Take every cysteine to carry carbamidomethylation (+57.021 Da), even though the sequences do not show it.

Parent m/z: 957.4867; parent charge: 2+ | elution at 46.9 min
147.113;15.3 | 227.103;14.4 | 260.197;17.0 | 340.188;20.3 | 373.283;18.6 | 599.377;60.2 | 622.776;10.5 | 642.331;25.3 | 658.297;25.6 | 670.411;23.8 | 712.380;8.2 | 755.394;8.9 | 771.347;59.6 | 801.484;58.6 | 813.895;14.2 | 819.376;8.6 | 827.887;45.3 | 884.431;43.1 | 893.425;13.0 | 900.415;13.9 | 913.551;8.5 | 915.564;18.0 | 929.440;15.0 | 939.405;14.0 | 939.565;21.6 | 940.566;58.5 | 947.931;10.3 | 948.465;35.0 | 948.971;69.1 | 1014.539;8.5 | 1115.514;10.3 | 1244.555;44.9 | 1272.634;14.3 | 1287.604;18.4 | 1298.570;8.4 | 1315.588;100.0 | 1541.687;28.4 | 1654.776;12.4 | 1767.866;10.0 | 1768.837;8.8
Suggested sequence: RKNQDEESQEAPELLK
Confidence in the match: 0.99
Other candidates: nothing close
PTMs: none | Elemental formula: C79H132N24O31 | Monoisotopic mass: 1912.9490 Da | Precursor error: +5.1 ppm | From protein: ATP-binding cassette sub-family F member 1 (ABCF1, Q8NE71) | Organism: Homo sapiens
Labelled peaks: 147.113 (y1 +K) | 260.197 (y2 +L) | 373.283 (y3 +L) | 599.377 (y5 +PE) | 670.411 (y6 +A) | 1014.539 (y9 +SQE) | 1272.634 (y11 +EE) | 642.331 (b5) | 900.415 (b7 +EE) | 1115.514 (b9 +SQ) | 1244.555 (b10 +E) | 622.776 (b10²⁺) | 1315.588 (b11 +A) | 658.297 (b11²⁺) | 1541.687 (b13 +PE) | 771.347 (b13²⁺) | 1654.776 (b14 +L) | 827.887 (b14²⁺) | 1767.866 (b15 +L) | 884.431 (b15²⁺) | 1298.570 (b11-NH3) | 819.376 (b14-NH3²⁺) | 948.971 (p-NH3²⁺) | 227.103 (int PE) | 340.188 (int PEL)

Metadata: The sample comes from Homo sapiens. Recorded for this sample: material: anti-Flag immunoprecipitate from whole-cell lysate; extract: Flag affinity pull-down, SDS-PAGE gel bands. The digest was prepared with trypsin. MS instrument: Q Exactive HF | fragmentation: HCD.